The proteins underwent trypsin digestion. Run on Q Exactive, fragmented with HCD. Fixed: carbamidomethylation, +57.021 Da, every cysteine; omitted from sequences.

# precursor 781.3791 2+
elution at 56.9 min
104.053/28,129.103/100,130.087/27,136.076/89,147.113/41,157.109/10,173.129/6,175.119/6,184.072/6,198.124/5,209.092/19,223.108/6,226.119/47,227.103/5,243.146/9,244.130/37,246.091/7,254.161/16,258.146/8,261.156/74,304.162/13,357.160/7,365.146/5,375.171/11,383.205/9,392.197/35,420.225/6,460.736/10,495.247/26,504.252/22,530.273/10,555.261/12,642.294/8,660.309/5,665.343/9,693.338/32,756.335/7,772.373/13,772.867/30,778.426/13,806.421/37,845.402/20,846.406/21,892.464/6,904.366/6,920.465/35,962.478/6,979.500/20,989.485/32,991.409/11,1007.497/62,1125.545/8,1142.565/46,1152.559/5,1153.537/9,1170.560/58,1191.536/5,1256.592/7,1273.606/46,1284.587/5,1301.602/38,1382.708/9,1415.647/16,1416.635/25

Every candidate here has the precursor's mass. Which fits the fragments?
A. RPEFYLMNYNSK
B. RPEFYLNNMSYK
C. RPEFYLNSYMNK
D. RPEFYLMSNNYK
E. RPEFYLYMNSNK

Best fit: C
Matched b and y ions by option: 8 for A, 11 for B, 18 for C, 8 for D and 10 for E.

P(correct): 0.99
Peak annotations: 104.053 imm M; 129.103 y1-H2O; 130.087 y1-NH3; 136.076 imm Y; 147.113 y1; 209.092 internal PE-H2O; 227.103 internal PE; 243.146 y2-H2O; 244.130 y2-NH3; 246.091 internal MN; 254.161 b2; 261.156 y2; 365.146 internal NSY; 375.171 y3-NH3; 383.205 b3; 392.197 y3; 460.736 b7++; 495.247 b8-H2O++; 504.252 b8++; 530.273 b4; 555.261 y4; 642.294 y5; 665.343 a5; 693.338 b5; 756.335 y6; 772.373 precursor-H2O++; 772.867 precursor-NH3++; 778.426 a6; 806.421 b6; 892.464 a7; 920.465 b7; 979.500 a8; 989.485 b8-H2O; 1007.497 b8; 1142.565 a9; 1152.559 b9-H2O; 1153.537 b9-NH3; 1170.560 b9; 1273.606 a10; 1301.602 b10; 1415.647 b11